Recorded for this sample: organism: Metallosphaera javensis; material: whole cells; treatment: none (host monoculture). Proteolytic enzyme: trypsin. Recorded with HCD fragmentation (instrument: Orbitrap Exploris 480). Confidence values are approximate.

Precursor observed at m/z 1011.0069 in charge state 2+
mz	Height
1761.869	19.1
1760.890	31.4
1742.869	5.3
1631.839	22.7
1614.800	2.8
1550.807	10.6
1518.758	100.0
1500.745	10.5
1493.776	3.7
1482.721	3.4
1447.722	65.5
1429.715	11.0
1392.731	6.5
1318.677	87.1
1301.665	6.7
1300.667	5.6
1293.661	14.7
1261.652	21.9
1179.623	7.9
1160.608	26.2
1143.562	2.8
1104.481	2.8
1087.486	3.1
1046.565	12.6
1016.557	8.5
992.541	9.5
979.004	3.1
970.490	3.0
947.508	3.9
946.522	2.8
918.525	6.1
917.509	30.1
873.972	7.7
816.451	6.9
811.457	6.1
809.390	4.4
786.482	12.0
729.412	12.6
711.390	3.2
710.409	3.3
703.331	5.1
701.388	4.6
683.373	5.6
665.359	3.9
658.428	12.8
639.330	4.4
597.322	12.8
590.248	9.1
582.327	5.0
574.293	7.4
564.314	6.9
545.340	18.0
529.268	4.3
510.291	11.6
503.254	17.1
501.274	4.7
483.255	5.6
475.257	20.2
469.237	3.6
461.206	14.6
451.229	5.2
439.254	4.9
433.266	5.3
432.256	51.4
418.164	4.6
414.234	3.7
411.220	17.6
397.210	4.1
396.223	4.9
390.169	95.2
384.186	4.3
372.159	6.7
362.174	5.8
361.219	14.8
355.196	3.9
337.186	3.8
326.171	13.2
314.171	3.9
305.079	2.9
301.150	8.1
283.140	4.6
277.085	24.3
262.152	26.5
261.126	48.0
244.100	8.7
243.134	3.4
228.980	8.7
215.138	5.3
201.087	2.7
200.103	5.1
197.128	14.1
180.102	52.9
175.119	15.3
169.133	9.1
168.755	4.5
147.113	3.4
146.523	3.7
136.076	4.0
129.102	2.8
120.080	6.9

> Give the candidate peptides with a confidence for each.
IM[+15.9949]EIAEGTNEMQLIAVSR
Confidence: 99%

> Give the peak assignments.
175.119 is y1; 262.152 is y2; 361.219 is y3; 432.256 is y4; 545.340 is y5; 658.428 is y6; 786.482 is y7; 1046.565 is y9; 1160.608 is y10; 1261.652 is y11; 1318.677 is y12; 1447.722 is y13; 1518.758 is y14; 1631.839 is y15; 1760.890 is y16; 261.126 is b2; 390.169 is b3; 503.254 is b4; 574.293 is b5; 703.331 is b6; 1104.481 is b10; 1300.667 is y12-H2O; 1429.715 is y13-H2O; 1500.745 is y14-H2O; 1614.800 is y15-NH3; 1742.869 is y16-H2O; 197.128 is b2-CH4SO; 326.171 is b3-CH4SO; 372.159 is b3-H2O; 439.254 is b4-CH4SO; 510.291 is b5-CH4SO; 639.330 is b6-CH4SO; 362.174 is a3; 475.257 is a4; 979.004 is parent-CH4SO²⁺; 201.087 is internal AE; 215.138 is internal EI-CO; 243.134 is internal EI; 277.085 is internal M[+15.9949]E; 314.171 is internal EIA; 461.206 is internal M[+15.9949]EIA; 1301.665 is y12-H2O isotope

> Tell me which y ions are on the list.
y1, y2, y3, y4, y5, y6, y7, y9, y10, y11, y12, y13, y14, y15 and y16.